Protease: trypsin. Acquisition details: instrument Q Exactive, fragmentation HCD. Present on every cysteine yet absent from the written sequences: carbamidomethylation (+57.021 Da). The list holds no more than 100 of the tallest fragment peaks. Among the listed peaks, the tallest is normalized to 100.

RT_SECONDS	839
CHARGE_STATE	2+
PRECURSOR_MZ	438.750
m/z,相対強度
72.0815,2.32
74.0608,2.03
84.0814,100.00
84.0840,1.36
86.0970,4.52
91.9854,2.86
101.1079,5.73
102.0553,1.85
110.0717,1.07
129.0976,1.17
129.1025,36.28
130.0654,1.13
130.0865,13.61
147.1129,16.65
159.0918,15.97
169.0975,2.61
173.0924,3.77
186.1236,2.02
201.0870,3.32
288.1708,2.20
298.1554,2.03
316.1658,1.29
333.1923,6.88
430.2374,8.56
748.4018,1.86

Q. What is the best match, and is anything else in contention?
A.
- KGSGLTWK (prob. 99%)

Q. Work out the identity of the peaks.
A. y1 147.1129, y2 333.1923, y7 748.4018, b2 186.1236, y1-18 129.1025, y1-17 130.0865, y2-17 316.1658, b2-17 169.0975, a1 101.1079, precursor-17^2 430.2374, imm(T) 74.0608, imm(K-17) 84.0814, imm(L/I) 86.0970, imm(W) 159.0918